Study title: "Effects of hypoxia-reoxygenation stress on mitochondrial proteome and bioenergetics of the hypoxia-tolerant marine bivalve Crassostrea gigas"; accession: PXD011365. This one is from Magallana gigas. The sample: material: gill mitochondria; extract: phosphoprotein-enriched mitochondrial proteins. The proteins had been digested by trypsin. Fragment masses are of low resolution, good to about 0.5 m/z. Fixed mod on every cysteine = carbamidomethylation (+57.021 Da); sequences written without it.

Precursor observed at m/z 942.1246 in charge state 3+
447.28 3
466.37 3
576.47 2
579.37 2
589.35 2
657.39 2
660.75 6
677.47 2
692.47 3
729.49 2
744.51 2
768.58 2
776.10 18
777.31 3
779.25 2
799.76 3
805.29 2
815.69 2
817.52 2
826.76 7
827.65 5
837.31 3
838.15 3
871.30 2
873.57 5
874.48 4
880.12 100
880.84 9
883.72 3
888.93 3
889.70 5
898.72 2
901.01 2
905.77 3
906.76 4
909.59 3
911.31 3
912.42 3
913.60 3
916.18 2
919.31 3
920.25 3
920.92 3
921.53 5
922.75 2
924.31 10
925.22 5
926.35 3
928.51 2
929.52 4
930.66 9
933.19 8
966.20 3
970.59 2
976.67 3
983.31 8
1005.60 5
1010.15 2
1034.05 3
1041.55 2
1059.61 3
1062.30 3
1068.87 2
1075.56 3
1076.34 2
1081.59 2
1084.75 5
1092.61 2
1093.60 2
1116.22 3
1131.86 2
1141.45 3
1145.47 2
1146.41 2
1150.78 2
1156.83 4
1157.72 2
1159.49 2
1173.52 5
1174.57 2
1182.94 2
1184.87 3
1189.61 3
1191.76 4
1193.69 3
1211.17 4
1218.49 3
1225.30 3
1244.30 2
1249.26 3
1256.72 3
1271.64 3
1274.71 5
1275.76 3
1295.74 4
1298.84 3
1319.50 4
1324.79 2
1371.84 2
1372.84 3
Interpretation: SGANITLSANPFTPEFQLCSIEGSQR
Assignment confidence: 0.99
Other possibilities: -
Chemical formula: C121H190N34O42S
Mass error: +0.8 ppm
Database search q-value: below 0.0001
Precursor neutral mass: 2823.352 Da
Ions assigned:
447.28  y4
657.39  b7
744.51  b8
776.10  y13^2+
929.52  b10
1173.52  b12
1174.57  b12 M+1
1274.71  b13
1275.76  b13 M+1
1371.84  b14